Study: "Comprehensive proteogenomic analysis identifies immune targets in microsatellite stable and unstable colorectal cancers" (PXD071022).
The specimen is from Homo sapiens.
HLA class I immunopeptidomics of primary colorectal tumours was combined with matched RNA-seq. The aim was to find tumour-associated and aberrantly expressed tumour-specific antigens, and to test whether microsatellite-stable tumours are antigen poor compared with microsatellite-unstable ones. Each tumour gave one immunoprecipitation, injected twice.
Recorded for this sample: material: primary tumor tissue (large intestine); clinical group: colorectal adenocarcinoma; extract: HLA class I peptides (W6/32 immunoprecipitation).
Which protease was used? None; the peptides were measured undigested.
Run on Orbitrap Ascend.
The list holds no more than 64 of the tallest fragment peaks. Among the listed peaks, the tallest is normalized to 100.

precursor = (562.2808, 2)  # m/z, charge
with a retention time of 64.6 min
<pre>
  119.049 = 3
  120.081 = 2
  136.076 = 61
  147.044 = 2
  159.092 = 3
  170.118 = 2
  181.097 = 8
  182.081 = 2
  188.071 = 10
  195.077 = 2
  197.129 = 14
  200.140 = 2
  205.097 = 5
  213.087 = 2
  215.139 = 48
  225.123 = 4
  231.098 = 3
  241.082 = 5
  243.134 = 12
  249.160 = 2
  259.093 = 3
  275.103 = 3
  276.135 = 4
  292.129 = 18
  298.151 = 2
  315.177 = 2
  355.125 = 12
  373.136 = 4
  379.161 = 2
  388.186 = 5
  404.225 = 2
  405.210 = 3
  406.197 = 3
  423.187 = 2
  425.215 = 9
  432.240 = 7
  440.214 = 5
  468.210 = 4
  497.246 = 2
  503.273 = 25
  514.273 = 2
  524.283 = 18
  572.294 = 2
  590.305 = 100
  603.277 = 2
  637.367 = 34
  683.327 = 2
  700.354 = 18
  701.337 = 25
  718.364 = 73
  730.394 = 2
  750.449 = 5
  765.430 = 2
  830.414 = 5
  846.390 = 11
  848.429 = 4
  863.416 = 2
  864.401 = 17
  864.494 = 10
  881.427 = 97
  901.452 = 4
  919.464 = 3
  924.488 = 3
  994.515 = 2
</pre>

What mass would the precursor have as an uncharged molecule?
It is 1122.547 Da, since (m/z − 1.00728) × 2 gives that value.

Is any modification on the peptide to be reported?
No modifications to list.

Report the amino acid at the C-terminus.
Tryptophan [W].

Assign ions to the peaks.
{"Imm-Y": 136.076, "Imm-W": 159.092, "y1": 205.097, "a2": 215.139, "b2-H2O": 225.123, "b2": 243.134, "y2": 276.135, "int YQ": 292.129, "int SAR": 315.177, "int YQS": 379.161, "b3-H2O": 388.186, "int LYQ": 405.210, "b3": 406.197, "y3": 432.240, "y4": 503.273, "y5-H2O": 572.294, "y5": 590.305, "b5-H2O": 603.277, "y6-H2O": 700.354, "y6-NH3": 701.337, "y6": 718.364, "b7-H2O": 830.414, "b7": 848.429, "y7-H2O": 863.416, "y7-NH3": 864.401, "y7": 881.427, "b8-H2O": 901.452, "b8": 919.464, "y8": 994.515}

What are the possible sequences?
ELYQSARAW 0.99
Probable second peptide in the scan: EENILVSRY [z=2] - y1 182.081, b2 259.093, b3 373.136, y3 425.215, y4 524.283, y5 637.367, y6 750.449, y7 864.494